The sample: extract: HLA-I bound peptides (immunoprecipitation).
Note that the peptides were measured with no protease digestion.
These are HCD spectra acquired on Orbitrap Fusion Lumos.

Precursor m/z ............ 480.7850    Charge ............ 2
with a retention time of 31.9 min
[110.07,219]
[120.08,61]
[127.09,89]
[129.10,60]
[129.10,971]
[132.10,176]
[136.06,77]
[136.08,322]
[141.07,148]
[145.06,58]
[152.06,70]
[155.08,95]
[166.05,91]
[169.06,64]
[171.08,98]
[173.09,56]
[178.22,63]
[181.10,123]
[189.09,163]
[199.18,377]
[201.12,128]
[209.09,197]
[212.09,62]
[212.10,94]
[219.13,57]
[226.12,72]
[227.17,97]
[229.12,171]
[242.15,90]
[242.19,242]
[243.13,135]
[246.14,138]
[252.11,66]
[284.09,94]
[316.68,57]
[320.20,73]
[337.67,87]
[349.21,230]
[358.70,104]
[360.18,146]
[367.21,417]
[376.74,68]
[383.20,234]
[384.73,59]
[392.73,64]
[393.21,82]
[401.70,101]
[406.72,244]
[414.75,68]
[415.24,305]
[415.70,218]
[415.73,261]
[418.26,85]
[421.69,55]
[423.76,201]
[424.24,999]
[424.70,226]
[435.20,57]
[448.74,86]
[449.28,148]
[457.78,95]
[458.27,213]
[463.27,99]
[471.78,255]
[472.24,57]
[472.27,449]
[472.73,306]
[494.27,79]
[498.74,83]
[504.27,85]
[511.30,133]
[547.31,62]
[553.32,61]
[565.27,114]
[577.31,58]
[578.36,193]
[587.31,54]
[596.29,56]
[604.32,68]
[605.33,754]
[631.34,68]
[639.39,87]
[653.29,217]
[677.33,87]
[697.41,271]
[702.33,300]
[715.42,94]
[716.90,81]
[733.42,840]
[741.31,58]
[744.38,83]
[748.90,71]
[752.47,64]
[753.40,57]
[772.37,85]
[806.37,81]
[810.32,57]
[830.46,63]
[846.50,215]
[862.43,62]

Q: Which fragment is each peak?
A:
m/z 110.07: Imm-H
m/z 132.10: y1
m/z 181.10: a2
m/z 209.09: b2
m/z 229.12: y2-NH3
m/z 246.14: y2
m/z 320.20: y5²⁺
m/z 349.21: b6-H2O²⁺
m/z 376.74: y6²⁺
m/z 383.20: y3
m/z 406.72: b7-NH3²⁺
m/z 415.24: b7²⁺
m/z 471.78: prec-H2O²⁺
m/z 472.27: prec-NH3²⁺
m/z 494.27: y4-NH3
m/z 511.30: y4
m/z 578.36: b5
m/z 639.39: y5
m/z 697.41: b6-H2O
m/z 715.42: b6
m/z 752.47: y6

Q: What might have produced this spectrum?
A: (pyro)-QPLKKHNL
Confidence: high, 99%